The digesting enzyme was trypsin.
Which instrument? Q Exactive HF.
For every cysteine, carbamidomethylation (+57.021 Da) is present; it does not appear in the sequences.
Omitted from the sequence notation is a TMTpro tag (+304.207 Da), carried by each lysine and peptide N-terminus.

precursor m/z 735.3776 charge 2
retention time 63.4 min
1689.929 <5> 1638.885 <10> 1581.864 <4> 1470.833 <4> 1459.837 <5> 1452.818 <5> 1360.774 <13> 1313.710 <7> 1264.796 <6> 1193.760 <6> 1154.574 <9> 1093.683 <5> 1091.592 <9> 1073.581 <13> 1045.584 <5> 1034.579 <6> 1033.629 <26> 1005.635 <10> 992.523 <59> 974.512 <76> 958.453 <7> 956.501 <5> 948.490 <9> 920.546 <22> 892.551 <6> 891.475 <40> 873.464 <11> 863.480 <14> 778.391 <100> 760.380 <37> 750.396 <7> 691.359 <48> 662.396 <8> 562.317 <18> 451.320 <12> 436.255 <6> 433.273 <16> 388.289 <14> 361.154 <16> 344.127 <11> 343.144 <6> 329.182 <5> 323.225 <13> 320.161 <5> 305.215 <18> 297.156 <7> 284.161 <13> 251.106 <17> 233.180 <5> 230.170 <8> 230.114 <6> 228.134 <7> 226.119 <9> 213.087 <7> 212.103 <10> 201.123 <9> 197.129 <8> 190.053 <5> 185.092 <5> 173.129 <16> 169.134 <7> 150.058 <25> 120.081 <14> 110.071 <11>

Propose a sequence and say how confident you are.
* QEESITVQTM (0.99)

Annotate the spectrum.
  150.058 y1
  173.129 internal SI-CO
  201.123 internal SI
  212.103 internal QT-H2O
  228.134 internal VQ
  230.114 internal QT
  251.106 y2
  305.215 intact tag
  329.182 internal TVQ
  361.154 y3-H2O
  433.273 b1
  562.317 b2
  691.359 b3
  750.396 a4
  760.380 b4-H2O
  778.391 b4
  863.480 a5
  873.464 b5-H2O
  891.475 b5
  974.512 b6-H2O
  992.523 b6
  1073.581 b7-H2O
  1091.592 b7

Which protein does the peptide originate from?
Secernin-1 (Scrn1, Q6AY84), residues 245 to 254.